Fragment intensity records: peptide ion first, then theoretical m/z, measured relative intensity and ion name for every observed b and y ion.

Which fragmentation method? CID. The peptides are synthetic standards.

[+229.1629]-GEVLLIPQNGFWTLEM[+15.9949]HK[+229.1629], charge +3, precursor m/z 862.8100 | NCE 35
330.689	3	y3^2
376.276	30	y1
416.234	8	b2
451.752	3	y5^2
502.276	5	y6^2
513.335	30	y2
515.303	11	b3
595.315	14	y7^2
628.387	27	b4
660.370	16	y3
668.850	5	y8^2
697.360	14	y9^2
741.471	92	b5
789.413	24	y4
818.411	8	y11^2
854.555	100	b6
866.938	3	y12^2
902.497	14	y5
923.480	14	y13^2
951.608	3	b7
980.022	5	y14^2
1003.544	22	y6
1036.564	5	y15^2
1079.666	8	b8
1086.098	3	y16^2
1106.077	8	b17^2
1189.624	16	y7
1193.709	5	b9
1250.731	5	b10
1393.714	3	y9
1397.799	11	b11
1583.878	5	b12
1732.868	5	y12

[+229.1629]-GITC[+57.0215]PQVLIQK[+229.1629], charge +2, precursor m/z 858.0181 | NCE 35
376.276	100	y1
400.276	17	b2
501.323	8	b3
504.334	25	y2
617.418	25	y3
661.354	25	b4
730.502	25	y4
829.571	25	y5
886.465	17	b6
985.534	25	b7
1054.682	50	y7
1098.618	25	b8
1211.702	17	b9
1214.713	8	y8
1315.760	17	y9
1339.760	75	b10

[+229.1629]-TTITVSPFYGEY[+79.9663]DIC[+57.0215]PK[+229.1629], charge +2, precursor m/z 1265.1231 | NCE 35
376.276	16	y1
432.266	18	b2
473.328	87	y2
545.350	38	b3
633.359	44	y3
645.786	4	y8^2
646.397	53	b4
727.317	57	y9^2
745.466	87	b5
746.443	100	y4
800.851	2	y10^2
832.498	100	b6
849.378	6	y11^2
861.470	14	y5
892.894	3	y12^2
929.551	9	b7
942.428	4	y13^2
1049.494	4	y15^2
1076.619	28	b8
1100.018	4	y16^2
1104.500	18	y6
1233.542	40	y7
1239.682	41	b9
1290.564	48	y8
1296.704	7	b10
1425.746	13	b11
1453.627	26	y9
1600.696	47	y10
1668.776	8	b12
1697.748	74	y11
1783.803	31	b13
1784.780	81	y12
1883.849	11	y13
1896.887	17	b14
1984.896	17	y14

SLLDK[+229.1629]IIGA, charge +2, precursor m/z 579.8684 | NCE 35
201.123	1	b2
260.160	8	y3
314.207	1	b3
373.245	2	y4
393.750	4	b5^2
429.234	2	b4
450.292	36	b6^2
479.810	10	y7^2
506.834	100	b7^2
535.345	41	b8^2
536.352	19	y8^2
730.502	1	y5
786.492	7	b5
845.529	3	y6
899.576	33	b6
958.613	1	y7
1012.660	1	b7

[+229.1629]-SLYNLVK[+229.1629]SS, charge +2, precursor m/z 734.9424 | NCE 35
317.202	16	b1
430.286	24	b2
520.303	2	y7^2
550.340	46	y3
576.845	3	y8^2
593.350	29	b3
638.905	100	b7^2
649.408	35	y4
682.421	63	b8^2
707.393	37	b4
762.492	19	y5
820.477	34	b5
876.535	33	y6
919.545	36	b6
1039.599	34	y7
1152.683	17	y8
1276.803	2	b7

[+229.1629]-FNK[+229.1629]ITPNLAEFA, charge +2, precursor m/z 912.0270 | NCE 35
637.387	19	b7^2
693.929	25	b8^2
729.448	36	b9^2
761.383	5	y7
793.969	100	b10^2
848.539	5	b3
862.430	3	y8
867.503	48	b11^2
961.624	9	b4
1062.671	18	b5
1273.767	2	b7
1457.888	1	b9

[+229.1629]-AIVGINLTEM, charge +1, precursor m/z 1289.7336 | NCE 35
414.291	22	b2
513.360	38	b3
570.381	43	b4
683.465	58	b5
797.508	75	b6
876.450	5	y8
910.592	83	b7
989.534	4	y9
1011.640	64	b8
1140.683	100	b9

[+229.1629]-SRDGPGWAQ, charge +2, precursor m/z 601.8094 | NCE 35
218.114	8	y2
317.202	3	b1
323.180	1	b4^2
371.706	4	b5^2
400.217	16	b6^2
404.193	3	y3
461.214	3	y4
473.303	16	b2
493.256	53	b7^2
528.775	69	b8^2
558.267	15	y5
588.330	100	b3
615.289	47	y6
645.352	10	b4
730.315	9	y7
799.426	6	b6
886.417	3	y8
985.505	11	b7
1056.542	16	b8

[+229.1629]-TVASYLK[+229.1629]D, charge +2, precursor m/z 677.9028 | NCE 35
331.218	16	b1
430.286	16	b2
491.303	14	y2
501.323	16	b3
588.355	13	b4
604.387	14	y3
611.384	100	b7^2
751.419	9	b5
767.450	10	y4
854.482	19	y5
864.503	11	b6
925.519	26	y6
1024.588	17	y7